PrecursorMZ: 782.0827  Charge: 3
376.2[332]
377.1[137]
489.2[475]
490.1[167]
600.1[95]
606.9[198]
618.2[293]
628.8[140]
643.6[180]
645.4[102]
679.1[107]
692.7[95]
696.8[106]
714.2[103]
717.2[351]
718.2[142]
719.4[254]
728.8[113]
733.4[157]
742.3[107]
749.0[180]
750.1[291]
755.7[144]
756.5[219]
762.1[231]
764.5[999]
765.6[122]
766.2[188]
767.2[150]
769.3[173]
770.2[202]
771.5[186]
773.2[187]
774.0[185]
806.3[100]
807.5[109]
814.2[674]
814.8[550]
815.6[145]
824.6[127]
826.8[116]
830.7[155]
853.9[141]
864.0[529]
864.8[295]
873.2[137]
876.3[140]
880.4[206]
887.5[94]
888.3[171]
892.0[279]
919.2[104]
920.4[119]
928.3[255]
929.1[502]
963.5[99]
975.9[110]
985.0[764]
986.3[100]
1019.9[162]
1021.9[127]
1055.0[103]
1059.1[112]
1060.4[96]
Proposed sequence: [TMT6plex]-DYESGVYGLEDAVVEIK[TMT6plex]
Chance of being right: 90%
PTMs: a TMT 6/10/11-plex tag on the N-terminus and a TMT 6/10/11-plex tag on K17 | Molecular formula: C100[13C]8H168N20[15N]2O35 | Intensity explained: 37% | Bond coverage: 7 of 16 | Taxon: Homo sapiens | Order taken from the database: D1-V6, Y7-D11
Explained peaks: 764.5 is b12++; 985.0 is b16++; 814.2 is b13++; 864.0 is b14++; 489.2 is y2; 717.2 is y4; 376.2 is y1; 618.2 is y3; 928.3 is b15++; 880.4 is b6; 718.2 is y4 isotope; 887.5 is y6

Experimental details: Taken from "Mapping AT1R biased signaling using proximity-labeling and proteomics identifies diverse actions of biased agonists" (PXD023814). Biological source: Homo sapiens. The study maps proteins near the angiotensin II type 1 receptor (AT1R) after stimulation with six ligands of different bias (full agonist, partial agonist, G protein-biased and beta-arrestin-biased agonists) at 90 s, 10 min and 60 min, using APEX peroxidase proximity labeling in receptor-overexpressing cells. Biotinylated proteins were enriched and quantified by multiplexed TMT proteomics, with four independent experiments per time point. Experimental condition: material: cells (streptavidin-enriched proximity-labeled proteins); genotype: doxycycline-inducible AT1R-APEX overexpression; extract: biotin-streptavidin enrichment; method: TMT multiplexed labeling, Orbitrap. Proteolytic enzyme: trypsin. Note that fragmentation was by CID. Low-resolution MS/MS; allow 0.5 m/z on fragment masses.